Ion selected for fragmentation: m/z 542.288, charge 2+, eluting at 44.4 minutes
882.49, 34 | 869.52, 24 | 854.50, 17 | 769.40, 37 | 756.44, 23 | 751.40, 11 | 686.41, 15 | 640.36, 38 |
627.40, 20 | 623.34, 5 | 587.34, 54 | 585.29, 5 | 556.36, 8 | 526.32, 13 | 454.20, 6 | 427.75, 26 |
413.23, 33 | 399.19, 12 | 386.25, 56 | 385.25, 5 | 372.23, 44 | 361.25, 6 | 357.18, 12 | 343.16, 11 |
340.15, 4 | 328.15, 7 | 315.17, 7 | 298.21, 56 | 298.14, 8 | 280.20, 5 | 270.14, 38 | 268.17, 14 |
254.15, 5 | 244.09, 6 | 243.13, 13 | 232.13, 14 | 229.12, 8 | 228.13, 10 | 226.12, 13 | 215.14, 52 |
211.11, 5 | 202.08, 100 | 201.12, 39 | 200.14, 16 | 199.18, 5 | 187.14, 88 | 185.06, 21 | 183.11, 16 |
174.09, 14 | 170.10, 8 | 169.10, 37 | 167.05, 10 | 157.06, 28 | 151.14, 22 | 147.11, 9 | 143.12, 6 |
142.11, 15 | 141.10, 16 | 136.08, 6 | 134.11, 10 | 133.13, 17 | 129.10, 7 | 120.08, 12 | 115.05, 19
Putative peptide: SNLENIDFK[Label:2H(4)] [0.99]
PTMs: a SILAC label on K9
Calculated monoisotopic mass: 1082.5546 Da
Bond coverage: 7 of 8
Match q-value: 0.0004
Protein: Adenylosuccinate lyase (ADSL, P30566)
Protein positions: 67-75
Order not shown by the fragments: S1-N2
Fragment assignments: 202.08 b2+, 298.21 y2+, 640.36 y5+, 769.40 y6+, 882.49 y7+, 413.23 y3+, 151.14 y1+, 185.06 b2-NH3+, 133.13 y1-H2O+, 174.09 a2+, 526.32 y4+, 120.08 imm(F), 357.18 int. NLE, 343.16 int. NID, 751.40 y6-H2O+, 134.11 y1-NH3+, 298.14 b3-NH3+, 315.17 b3+, 623.34 y5-NH3+, 280.20 y2-H2O+

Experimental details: The sample is from Homo sapiens. SILAC HAP1 lysates (RIPA, 500 mM NaCl, sonication) pooled 1:1:1, acetone precipitated, trypsin digested; diGly antibody or TiO2 enrichment, SCX fractionation, StageTips; nanoLC C18 55 cm, DDA top15 HCD on Orbitrap. Sample details: strain: HAP1; material: cells; dose: 5 µM; time: 4 hours; extract: diGly (ubiquitin remnant) peptide enrichment. Digestion protease: trypsin. Spectra were recorded on Q Exactive Plus using HCD fragmentation.